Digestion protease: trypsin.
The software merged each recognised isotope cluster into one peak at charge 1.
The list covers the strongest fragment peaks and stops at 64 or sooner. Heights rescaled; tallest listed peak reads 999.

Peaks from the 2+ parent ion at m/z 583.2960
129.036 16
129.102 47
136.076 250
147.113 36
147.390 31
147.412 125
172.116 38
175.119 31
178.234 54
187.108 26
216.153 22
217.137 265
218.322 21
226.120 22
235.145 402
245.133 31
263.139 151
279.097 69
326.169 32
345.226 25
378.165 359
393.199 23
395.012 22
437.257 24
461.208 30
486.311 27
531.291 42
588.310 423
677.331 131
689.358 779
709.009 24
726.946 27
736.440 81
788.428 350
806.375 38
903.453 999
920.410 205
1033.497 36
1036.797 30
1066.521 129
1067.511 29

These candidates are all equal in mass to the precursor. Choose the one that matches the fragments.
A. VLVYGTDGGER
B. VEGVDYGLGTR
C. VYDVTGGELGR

C, i.e. VYDVTGGELGR.

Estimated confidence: 0.99
Labelled peaks: 136.076 [imm. Y] | 175.119 [y1] | 235.145 [a2] | 263.139 [b2] | 279.097 [int YD] | 345.226 [y3] | 378.165 [b3] | 531.291 [y5] | 588.310 [y6] | 689.358 [y7] | 788.428 [y8] | 903.453 [y9] | 1066.521 [y10]